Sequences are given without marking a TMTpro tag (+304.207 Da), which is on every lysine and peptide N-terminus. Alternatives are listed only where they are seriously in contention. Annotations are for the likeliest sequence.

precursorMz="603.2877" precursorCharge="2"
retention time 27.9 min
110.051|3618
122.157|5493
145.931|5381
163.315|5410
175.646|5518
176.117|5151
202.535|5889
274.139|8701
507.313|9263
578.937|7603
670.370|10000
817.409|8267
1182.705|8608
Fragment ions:
* 670.370 = b3
* 507.313 = b2
* 274.139 = y3
* 817.409 = b4
Putative IDs:
#1 TTYM(+15.99)DPTG - firm, 99%
PTMs: oxidation on M4
Elemental formula: C45[13C]7H81N9[15N]2O19S
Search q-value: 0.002
Protein match: ADP-sugar pyrophosphatase (NUDT5, Q9UKK9)
Residues: 34-41
Organism: Homo sapiens
Termini: one end was not made by the enzyme

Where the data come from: The material is from Homo sapiens. Conditions of this sample: strain: HAP1; material: cells; genotype: MTHFD1 K56R; extract: BFP pulldown. Proteins were subjected to digestion with trypsin. Mass spectrometer Orbitrap Fusion Lumos, fragmentation HCD.